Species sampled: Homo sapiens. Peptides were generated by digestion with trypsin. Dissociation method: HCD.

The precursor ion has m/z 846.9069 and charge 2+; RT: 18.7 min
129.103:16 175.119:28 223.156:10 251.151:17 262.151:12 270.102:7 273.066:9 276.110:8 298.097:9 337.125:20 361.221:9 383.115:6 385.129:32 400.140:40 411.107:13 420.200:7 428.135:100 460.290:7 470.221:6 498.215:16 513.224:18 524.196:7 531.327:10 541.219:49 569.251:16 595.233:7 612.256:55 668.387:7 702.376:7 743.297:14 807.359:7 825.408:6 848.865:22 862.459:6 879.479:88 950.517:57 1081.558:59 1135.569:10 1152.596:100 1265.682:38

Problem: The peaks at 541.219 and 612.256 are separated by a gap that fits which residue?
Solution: For a gap of 71.037, the match is alanine (A), with residue mass 71.037.

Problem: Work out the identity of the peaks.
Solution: y1 (175.119), y2 (262.151), y3 (361.221), y4 (460.290), y5 (531.327), y6 (668.387), y8 (879.479), y9 (950.517), y10 (1081.558), y11 (1152.596), y12 (1265.682), b3 (428.135), b4 (541.219), b5 (612.256), b6 (743.297), b9^2 (513.224), y8-NH3 (862.459), y11-NH3 (1135.569), b2-H2O (273.066), a3 (400.140), int(HL-CO) (223.156), int(HL) (251.151), int(C[Carbamidomethyl]H-CO) (270.102), int(C[Carbamidomethyl]H) (298.097), int(APNH) (420.200)

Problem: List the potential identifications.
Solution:
1) [Carbamyl]-SC[Carbamidomethyl]HLAMAPNHAVVSR	0.99

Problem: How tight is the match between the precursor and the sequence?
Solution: The m/z calculates to 846.9065, so the error is +0.5 ppm.

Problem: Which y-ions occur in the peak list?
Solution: y1, y2, y3, y4, y5, y6, y8, y9, y10, y11 and y12.

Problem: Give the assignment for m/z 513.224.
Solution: The ion b9^2 accounts for m/z 513.224: the first 9 residues (SCHLAMAPN), charge 2+.

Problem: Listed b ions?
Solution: b3, b4, b5, b6 and b9.